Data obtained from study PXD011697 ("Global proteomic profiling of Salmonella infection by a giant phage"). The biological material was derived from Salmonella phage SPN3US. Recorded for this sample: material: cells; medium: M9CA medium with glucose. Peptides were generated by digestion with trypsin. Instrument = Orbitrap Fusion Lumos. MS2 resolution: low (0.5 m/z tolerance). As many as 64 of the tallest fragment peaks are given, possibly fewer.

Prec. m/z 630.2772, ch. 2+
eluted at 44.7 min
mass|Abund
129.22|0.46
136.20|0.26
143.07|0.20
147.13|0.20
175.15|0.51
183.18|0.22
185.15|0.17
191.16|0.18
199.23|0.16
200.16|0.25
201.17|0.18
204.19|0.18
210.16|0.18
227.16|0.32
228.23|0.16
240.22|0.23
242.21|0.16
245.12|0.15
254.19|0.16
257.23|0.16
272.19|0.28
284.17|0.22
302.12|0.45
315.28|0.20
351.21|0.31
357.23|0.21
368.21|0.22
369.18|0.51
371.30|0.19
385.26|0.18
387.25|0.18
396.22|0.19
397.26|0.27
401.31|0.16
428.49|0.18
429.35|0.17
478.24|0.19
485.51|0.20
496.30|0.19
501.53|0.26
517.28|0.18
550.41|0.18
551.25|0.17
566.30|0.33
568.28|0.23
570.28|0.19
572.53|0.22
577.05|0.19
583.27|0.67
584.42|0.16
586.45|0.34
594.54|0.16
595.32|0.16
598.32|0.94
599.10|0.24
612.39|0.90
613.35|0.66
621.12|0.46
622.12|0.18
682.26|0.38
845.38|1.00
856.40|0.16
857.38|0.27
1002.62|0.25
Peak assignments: 147.13 y1+, 204.19 y2+, 496.30 y4+, 583.27 y5+, 682.26 y6+, 845.38 y7+, 245.12 b2+, 302.12 b3+, 129.22 y1-H2O+, 478.24 y4-H2O+, 227.16 b2-H2O+, 284.17 b3-H2O+, 397.26 b4-H2O+, 387.25 a4+, 621.12 precursor-H2O++, 136.20 immonium Y, 584.42 y5+ M+1
Peptide matches:
1. EDGIYVSM(diox)EGK, 90%
Chemical formula: C52H82N12O22S | Calculated monoisotopic mass: 1258.5387 Da | Error: +0.9 ppm | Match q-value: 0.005 | Observed mass: 1258.540 Da | Residues whose order the peaks leave open: E1-D2, M8-E9